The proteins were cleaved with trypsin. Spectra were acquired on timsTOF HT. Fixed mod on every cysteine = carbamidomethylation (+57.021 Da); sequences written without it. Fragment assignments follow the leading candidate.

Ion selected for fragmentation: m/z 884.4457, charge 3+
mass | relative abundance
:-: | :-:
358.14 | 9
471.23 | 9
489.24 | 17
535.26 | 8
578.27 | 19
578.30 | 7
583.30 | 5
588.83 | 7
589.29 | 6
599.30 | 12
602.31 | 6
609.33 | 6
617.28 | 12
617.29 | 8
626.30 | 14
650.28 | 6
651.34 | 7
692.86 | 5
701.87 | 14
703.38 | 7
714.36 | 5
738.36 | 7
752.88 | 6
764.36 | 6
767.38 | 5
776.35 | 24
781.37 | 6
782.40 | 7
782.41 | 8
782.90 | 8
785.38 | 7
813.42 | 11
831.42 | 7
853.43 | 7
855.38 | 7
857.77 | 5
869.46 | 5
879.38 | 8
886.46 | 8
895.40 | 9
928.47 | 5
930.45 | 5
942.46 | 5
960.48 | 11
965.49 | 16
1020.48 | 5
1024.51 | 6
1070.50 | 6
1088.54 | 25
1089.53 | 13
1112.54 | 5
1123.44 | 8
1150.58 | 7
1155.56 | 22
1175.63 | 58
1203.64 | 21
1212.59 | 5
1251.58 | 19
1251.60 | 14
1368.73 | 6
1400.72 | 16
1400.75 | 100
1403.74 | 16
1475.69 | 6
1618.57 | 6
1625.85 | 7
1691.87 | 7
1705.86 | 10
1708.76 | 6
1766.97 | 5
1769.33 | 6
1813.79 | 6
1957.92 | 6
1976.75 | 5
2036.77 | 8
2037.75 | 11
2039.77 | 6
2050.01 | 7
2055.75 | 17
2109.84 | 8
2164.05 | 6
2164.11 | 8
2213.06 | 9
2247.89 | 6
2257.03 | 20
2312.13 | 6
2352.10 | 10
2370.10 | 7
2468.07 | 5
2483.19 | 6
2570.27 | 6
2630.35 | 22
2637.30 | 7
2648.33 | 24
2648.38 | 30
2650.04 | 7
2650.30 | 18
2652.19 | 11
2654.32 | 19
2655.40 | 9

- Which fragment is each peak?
  y5+ (609.33), y6+ (738.36), y8+ (965.49), y10+ (1175.63), y12+ (1400.75), y13++ (782.40), y14+ (1691.87), y17+ (2050.01), b4+ (489.24), b6+ (703.38), b7+ (831.42), b8+ (960.48), b9+ (1088.54), b10+ (1251.60), b3-H2O+ (358.14), b4-H2O+ (471.23), b7-H2O+ (813.42), b8-H2O+ (942.46), b9-H2O+ (1070.50), y13++ iso1 (782.90)

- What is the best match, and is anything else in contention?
  EM(ox)VILTQEQYPQPINIEFLSDK
Confidence: 0.99

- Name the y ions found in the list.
  y5, y6, y8, y10, y12, y13, y14 and y17.

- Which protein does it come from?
  DUF3127 domain-containing protein (D1631_03470, A0A3M7TKC3), residues 24 to 45 (other genes whose proteins hold it: 1).

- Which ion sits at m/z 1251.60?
  The peak at m/z 1251.60 is assigned to b10+, which represents the first 10 residues (EMVILTQEQY), charge 1+.